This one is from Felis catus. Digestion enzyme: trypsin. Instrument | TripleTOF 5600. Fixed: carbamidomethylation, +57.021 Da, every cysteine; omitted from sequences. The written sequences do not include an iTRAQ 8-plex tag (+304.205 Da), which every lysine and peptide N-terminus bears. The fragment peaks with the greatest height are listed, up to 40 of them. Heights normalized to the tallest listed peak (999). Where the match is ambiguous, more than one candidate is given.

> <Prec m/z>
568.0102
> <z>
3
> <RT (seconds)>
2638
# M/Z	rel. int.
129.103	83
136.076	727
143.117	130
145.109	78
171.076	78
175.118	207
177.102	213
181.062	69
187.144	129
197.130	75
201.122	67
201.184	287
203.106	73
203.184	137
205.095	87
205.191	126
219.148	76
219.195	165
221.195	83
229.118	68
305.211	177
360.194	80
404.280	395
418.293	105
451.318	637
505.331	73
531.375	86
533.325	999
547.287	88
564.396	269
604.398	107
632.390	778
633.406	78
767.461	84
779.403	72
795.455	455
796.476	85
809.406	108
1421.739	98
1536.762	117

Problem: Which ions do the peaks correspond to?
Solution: Imm-Y 136.076, EV-CO internal 201.122, EV internal 229.118, intact tag 305.211, b1 404.280, y1 451.318, a2 505.331, b2 533.325, y2 564.396, a3 604.398, b3 632.390, a4 767.461, b4 795.455

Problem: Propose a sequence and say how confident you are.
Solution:
1) VEVYLTELK | 99%

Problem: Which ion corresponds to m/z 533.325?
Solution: The m/z 533.325 peak is b2, meaning the first 2 residues (VE), charge 1+.